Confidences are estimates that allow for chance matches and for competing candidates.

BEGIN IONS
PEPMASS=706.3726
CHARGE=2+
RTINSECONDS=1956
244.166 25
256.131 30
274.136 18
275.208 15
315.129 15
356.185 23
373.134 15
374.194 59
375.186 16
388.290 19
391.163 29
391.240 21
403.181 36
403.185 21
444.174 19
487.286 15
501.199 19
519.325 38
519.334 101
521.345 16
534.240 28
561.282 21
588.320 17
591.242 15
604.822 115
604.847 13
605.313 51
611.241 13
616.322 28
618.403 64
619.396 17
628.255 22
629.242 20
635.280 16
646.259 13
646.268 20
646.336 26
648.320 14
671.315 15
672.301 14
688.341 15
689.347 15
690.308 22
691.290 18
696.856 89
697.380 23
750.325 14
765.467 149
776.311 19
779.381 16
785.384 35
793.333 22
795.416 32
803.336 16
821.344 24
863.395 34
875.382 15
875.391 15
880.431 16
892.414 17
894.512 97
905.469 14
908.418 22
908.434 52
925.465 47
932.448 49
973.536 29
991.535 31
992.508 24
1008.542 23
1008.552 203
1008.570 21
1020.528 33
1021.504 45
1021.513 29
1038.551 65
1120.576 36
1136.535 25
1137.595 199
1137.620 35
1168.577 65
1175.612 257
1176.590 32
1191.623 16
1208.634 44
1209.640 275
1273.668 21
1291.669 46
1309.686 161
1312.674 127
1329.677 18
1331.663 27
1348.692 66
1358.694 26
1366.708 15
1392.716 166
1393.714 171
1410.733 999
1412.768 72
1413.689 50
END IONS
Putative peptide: VHHIEYEIFPK 0.99
Molecular formula: C68H98N16O17; Mass error: +0.8 ppm; Matched intensity: 17%; Cleavages seen: 9 of 10; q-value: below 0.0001; Protein's organism: Chryseobacterium nematophagum; Precursor neutral mass: 1410.731 Da; Order taken from the database: P10-K11
Identified fragments: y2 at 244.166; b3-H2O at 356.185; b3 at 374.194; y3 at 391.240; b4 at 487.286; y9^2 at 588.320; b5 at 616.322; y10-NH3^2 at 648.320; parent-H2O^2 at 697.380; b6 at 779.381; a7 at 880.431; b7 at 908.434; y7 at 925.465; y8-H2O at 1020.528; b8 at 1021.513; y8 at 1038.551; b9 at 1168.577; y9 at 1175.612; y10 at 1312.674
Likely co-fragmented peptide: TTAENEFVMLKK [z=2] - y2 at 275.208; y3 at 388.290; b4 at 403.185; y4 at 519.334; y5 at 618.403; b6 at 646.268; y6 at 765.467; b7 at 793.333; y7 at 894.512; y8 at 1008.552; b10 at 1136.535; y9 at 1137.595; y10 at 1208.634; y11 at 1309.686

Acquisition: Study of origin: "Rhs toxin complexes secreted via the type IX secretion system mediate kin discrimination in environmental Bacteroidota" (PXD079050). In terms of species, the sample is from Chryseobacterium nematophagum. Sample details: material: culture supernatant (secreted proteins); time: overnight culture; extract: TCA precipitation. The enzyme used for digestion was trypsin. Analysis was carried out on timsTOF HT.